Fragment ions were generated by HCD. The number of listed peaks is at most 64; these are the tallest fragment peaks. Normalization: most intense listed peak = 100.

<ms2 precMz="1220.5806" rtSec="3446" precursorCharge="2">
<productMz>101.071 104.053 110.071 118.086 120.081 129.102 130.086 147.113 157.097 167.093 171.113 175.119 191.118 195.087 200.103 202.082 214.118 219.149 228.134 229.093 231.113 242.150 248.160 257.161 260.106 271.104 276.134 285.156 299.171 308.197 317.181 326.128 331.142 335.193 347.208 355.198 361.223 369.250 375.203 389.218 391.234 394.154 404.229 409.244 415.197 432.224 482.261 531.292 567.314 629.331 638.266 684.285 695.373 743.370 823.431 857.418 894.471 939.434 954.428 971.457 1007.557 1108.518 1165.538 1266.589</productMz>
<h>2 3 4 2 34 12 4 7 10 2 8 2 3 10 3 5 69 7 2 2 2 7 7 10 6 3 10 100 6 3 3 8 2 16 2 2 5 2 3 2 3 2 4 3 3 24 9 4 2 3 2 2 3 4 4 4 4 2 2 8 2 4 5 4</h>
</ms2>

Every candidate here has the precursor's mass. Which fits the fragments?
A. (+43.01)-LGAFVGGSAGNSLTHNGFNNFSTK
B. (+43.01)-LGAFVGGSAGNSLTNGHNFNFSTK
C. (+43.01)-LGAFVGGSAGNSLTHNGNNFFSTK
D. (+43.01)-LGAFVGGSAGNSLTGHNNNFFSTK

Option D, (+43.01)-LGAFVGGSAGNSLTGHNNNFFSTK. Ion types: b and y; matched: 12 for A, 13 for B, 14 for C and 16 for D.

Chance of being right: 0.99
Fragment matches:
- 110.071: immonium H
- 120.081: immonium F
- 129.102: a1
- 130.086: y1-NH3
- 147.113: y1
- 157.097: b1
- 167.093: internal GH-CO
- 195.087: internal GH
- 202.082: internal NS
- 214.118: b2
- 229.093: internal NN
- 248.160: y2
- 257.161: a3
- 276.134: internal GAF
- 285.156: b3
- 317.181: y3-H2O
- 335.193: y3
- 375.203: internal GAFV
- 404.229: a4
- 432.224: b4
- 482.261: y4
- 531.292: b5
- 629.331: y5
- 743.370: y6
- 857.418: y7
- 954.428: y8-NH3
- 971.457: y8
- 1108.518: y9
- 1165.538: y10
- 1266.589: y11